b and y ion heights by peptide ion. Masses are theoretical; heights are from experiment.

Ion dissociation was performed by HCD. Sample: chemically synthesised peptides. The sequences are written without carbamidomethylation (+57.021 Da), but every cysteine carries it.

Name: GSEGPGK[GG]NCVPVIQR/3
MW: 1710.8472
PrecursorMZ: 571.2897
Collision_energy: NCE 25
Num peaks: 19
145.061 2 b2
175.119 1 y1
274.103 1 b3
306.695 19 y5++
331.125 2 b4
364.172 1 b7++
416.262 4 y3
501.209 5 b9++
515.330 2 y4
550.743 6 b10++
612.383 100 y5
691.372 6 y11++
711.451 2 y6
719.883 7 y12++
727.337 3 b7
784.404 2 y13++
841.380 2 b8
1001.411 4 b9
1100.479 5 b10

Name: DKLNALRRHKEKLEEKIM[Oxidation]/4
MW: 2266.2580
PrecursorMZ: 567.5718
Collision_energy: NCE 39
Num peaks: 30
166.053 100 y1
244.129 17 b2
279.137 36 y2
357.213 8 b3
389.704 2 y6++
407.232 15 y3
453.752 3 y7++
454.597 1 b11+++
484.293 4 b8++
497.295 6 b12+++
518.273 3 y8++
536.275 18 y4
538.303 2 y12+++
578.004 9 b14+++
582.321 2 y9++
599.677 5 y14+++
616.870 4 b10++
621.018 24 b15+++
637.691 21 y15+++
650.850 3 y10++
663.717 23 b16+++
665.317 20 y5
675.386 85 y16+++
701.411 8 b17+++
718.084 5 y17+++
745.439 23 b12++
778.401 6 y6
866.502 7 b14++
931.024 15 b15++
995.071 3 b16++

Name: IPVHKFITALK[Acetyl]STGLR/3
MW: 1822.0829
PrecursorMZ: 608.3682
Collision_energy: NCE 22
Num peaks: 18
175.119 6 y1
352.208 14 y6++
408.751 8 y7++
446.272 15 y4
468.787 15 b8++
494.793 8 y9++
504.305 32 b9++
533.304 81 y5
560.847 38 b10++
645.900 100 b11++
688.917 11 y12++
689.416 32 b12++
703.410 46 y6
757.446 14 y13++
806.980 35 y14++
816.494 30 y7
855.507 41 y15++
887.531 15 y8

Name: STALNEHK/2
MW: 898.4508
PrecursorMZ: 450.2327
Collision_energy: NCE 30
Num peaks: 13
147.113 17 y1
189.087 30 b2
260.124 6 b3
284.172 30 y2
320.674 6 y5++
356.193 21 y6++
406.717 16 y7++
413.214 7 y3
527.257 40 y4
640.341 55 y5
711.378 100 y6
753.353 1 b7
812.426 6 y7

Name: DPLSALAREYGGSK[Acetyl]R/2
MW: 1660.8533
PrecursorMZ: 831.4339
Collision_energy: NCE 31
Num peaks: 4
175.119 2 y1
709.363 1 y6
773.920 100 y14++
838.405 1 y7

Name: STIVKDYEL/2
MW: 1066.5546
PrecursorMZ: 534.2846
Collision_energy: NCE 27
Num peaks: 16
132.102 72 y1
189.087 61 b2
261.145 5 y2
302.171 18 b3
401.239 15 b4
424.208 2 y3
440.245 17 y7++
468.737 34 b8++
529.334 2 b5
644.361 10 b6
667.330 55 y5
766.398 100 y6
807.425 26 b7
879.482 94 y7
936.467 64 b8
980.530 2 y8

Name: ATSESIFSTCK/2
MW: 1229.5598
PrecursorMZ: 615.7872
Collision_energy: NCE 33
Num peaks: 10
147.113 25 y1
173.092 32 b2
307.143 51 y2
408.191 34 y3
495.223 60 y4
642.292 100 y5
755.376 34 y6
842.408 87 y7
971.450 31 y8
1058.482 58 y9

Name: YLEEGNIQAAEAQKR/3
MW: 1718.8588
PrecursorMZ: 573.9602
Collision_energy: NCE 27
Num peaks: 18
175.119 2 y1
277.155 19 b2
387.217 1 y7++
406.197 3 b3
451.246 2 y8++
502.310 3 y4
507.788 3 y9++
564.810 2 y10++
593.320 18 y11++
631.352 4 y5
657.842 24 y12++
702.389 6 y6
706.304 2 b6
722.363 100 y13++
773.426 10 y7
778.905 18 y14++
901.485 7 y8
1014.569 1 y9

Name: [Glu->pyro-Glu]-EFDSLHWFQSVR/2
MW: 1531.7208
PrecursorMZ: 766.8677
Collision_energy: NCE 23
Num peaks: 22
175.119 25 y1
259.108 2 b2
274.187 6 y2
361.219 24 y3
374.135 5 b3
461.167 27 b4
480.246 81 y7++
489.278 26 y4
536.788 13 y8++
574.251 4 b5
580.304 49 y9++
636.346 73 y5
637.817 9 y10++
711.310 86 b6
822.426 100 y6
897.389 26 b7
959.485 43 y7
1044.457 9 b8
1072.569 3 y8
1172.516 7 b9
1259.548 2 b10
1358.616 4 b11

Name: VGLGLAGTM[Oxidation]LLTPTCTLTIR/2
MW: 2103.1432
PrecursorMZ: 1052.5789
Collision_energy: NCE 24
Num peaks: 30
175.119 12 y1
288.203 4 y2
327.203 5 b4
389.251 9 y3
440.287 8 b5
502.335 3 y4
511.324 16 b6
568.345 3 b7
603.382 4 y5
669.393 4 b8
763.413 4 y6
816.428 7 b9
832.939 5 y15++
864.461 2 y7
889.481 3 y16++
917.992 5 y17++
929.512 13 b10
961.514 100 y8
974.534 5 y18++
1003.045 3 y19++
1042.597 25 b11
1062.561 70 y9
1143.644 21 b12
1175.645 27 y10
1288.729 16 y11
1435.765 11 y12
1536.812 6 y13
1593.834 26 y14
1664.871 11 y15
1930.039 1 b19

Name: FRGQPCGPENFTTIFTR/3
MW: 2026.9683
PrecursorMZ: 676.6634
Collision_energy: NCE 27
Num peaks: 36
175.119 6 y1
245.132 2 b4++
276.167 9 y2
293.658 6 b5++
304.177 6 b2
369.711 4 y6++
373.674 5 b6++
402.185 21 b7++
423.235 34 y3
450.711 9 b8++
489.257 79 b4
515.232 10 b9++
536.319 27 y4
572.254 27 b10++
586.310 4 b5
613.314 18 y10++
637.367 61 y5
641.825 6 y11++
645.788 51 b11++
696.312 10 b12++
721.840 1 y12++
738.414 100 y6
746.340 29 b6
746.836 4 b13++
770.367 39 y13++
803.362 57 b7
834.396 1 y14++
885.483 37 y7
999.526 34 y8
1029.457 18 b9
1128.568 7 y9
1143.500 16 b10
1225.621 11 y10
1282.643 13 y11
1290.568 5 b11
1442.673 2 y12

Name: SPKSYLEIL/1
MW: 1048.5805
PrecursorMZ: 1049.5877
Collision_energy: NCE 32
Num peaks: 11
185.092 21 b2
313.187 42 b3
400.219 39 b4
563.282 39 b5
650.376 3 y5
676.366 74 b6
737.408 3 y6
805.409 100 b7
865.503 12 y7
918.493 81 b8
962.556 4 y8